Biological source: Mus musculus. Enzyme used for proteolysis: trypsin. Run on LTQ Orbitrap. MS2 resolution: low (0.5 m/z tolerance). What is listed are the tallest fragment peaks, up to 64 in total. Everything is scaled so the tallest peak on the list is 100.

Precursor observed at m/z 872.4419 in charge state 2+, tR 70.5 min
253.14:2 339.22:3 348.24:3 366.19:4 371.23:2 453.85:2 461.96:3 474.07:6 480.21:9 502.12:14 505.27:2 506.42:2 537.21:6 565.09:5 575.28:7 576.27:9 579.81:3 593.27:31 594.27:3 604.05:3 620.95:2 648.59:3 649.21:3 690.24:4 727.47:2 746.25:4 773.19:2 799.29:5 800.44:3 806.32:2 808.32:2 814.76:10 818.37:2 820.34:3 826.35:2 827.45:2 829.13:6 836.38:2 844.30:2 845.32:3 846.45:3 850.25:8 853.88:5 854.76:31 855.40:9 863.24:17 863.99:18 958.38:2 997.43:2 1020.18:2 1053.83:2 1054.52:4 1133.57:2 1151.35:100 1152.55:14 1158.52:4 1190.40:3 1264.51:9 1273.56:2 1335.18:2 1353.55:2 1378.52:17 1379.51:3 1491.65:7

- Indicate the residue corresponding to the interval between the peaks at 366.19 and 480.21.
  The observed gap, 114.02, agrees with the residue mass of asparagine (N), 114.04.

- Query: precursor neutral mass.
  Evaluating 2 × (m/z − 1.00728) gives 1742.869 Da.

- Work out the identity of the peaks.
  y4: 505.27
y7: 850.25
y10: 1151.35
y11: 1264.51
y12: 1378.52
y13: 1491.65
y13++: 746.25
y14++: 814.76
b3: 366.19
b4: 480.21
b5: 593.27
b12: 1353.55
b3-H2O: 348.24
b5-H2O: 575.28
a5: 565.09
b5-NH3 or y10++: 576.27
p-H2O++: 863.24
b5 iso1: 594.27
y10 iso1: 1152.55
y12 iso1: 1379.51

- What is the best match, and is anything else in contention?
  * DHINLPGFC(cam)GQNPLR(+6) - very strong, 99%

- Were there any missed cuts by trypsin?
  There are none.

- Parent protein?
  Purine nucleoside phosphorylase (Pnp, P23492), residues 134 to 148 (not unique: other genes encoding it, 2).